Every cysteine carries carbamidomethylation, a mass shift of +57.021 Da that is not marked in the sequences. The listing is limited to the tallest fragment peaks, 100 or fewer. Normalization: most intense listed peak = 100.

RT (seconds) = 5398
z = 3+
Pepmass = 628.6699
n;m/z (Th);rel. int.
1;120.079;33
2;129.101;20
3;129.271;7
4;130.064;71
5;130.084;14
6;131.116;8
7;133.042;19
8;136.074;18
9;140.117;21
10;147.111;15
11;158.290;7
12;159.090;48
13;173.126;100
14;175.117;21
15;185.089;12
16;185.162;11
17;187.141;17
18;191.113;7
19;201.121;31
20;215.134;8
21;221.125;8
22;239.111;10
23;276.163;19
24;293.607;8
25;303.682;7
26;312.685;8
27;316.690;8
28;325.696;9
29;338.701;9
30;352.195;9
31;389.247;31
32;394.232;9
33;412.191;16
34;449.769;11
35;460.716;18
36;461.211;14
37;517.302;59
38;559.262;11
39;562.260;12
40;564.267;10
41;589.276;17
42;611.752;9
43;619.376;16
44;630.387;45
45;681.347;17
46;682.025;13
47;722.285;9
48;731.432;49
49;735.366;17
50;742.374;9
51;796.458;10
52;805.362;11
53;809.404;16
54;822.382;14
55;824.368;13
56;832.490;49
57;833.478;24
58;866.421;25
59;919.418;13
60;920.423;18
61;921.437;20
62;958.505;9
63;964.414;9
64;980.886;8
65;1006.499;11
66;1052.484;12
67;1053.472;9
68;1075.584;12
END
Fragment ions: 159.09: immonium W; 173.13: a2; 175.12: y1; 187.14: IT-CO internal; 201.12: b2; 215.13: IT internal; 239.11: TH internal; 276.16: y2; 352.20: ITH internal; 389.25: y3; 517.30: y4; 630.39: y5; 681.35: b6; 731.43: y6; 735.37: y12^2+; 809.40: b7; 832.49: y7; 866.42: b8; 1075.58: y9
Peptide call: SLITHEQGWTTLQLTR - 0.99
Precursor error: -1.2 ppm
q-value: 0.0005
Measured neutral mass: 1882.988 Da
Order taken from the database: S1-L2, I3-T4, H5-E6

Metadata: Sample conditions: organism: Nicotiana benthamiana. For digestion, trypsin was used. The fragmentation method was HCD, and the measurements were made on Orbitrap Exploris 480.